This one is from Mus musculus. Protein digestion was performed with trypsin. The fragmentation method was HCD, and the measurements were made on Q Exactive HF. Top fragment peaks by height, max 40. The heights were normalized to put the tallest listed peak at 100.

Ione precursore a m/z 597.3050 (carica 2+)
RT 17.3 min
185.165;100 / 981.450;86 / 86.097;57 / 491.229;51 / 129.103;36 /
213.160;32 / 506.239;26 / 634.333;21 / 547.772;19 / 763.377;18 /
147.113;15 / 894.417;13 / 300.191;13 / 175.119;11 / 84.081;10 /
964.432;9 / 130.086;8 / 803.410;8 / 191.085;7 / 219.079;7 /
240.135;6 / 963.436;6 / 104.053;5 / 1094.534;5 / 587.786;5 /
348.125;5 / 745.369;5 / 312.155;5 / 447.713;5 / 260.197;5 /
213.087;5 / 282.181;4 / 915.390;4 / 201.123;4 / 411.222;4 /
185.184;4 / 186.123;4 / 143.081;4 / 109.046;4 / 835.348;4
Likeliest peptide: VISMEKGGNMK
Confidence: 0.99
Chemical formula: C49H88N14O16S2; Theoretical neutral mass: 1192.5944 Da; Precursor error: +0.9 ppm; Bonds covered: 7 of 10
Labelled peaks: 84.081 = imm(K-NH3), 86.097 = imm(L/I), 104.053 = imm(M), 129.103 = y1-H2O, 130.086 = y1-NH3, 147.113 = y1, 185.165 = a2, 186.123 = internal-KG, 191.085 = internal-SM-CO, 201.123 = internal-IS, 213.160 = b2, 219.079 = internal-SM, 282.181 = b3-H2O, 300.191 = b3, 348.125 = internal-SME, 447.713 = y8^2+, 491.229 = y9^2+, 506.239 = y5, 547.772 = y10^2+, 634.333 = y6, 745.369 = y7-H2O, 763.377 = y7, 894.417 = y8, 963.436 = y9-H2O, 964.432 = y9-NH3, 981.450 = y9, 1094.534 = y10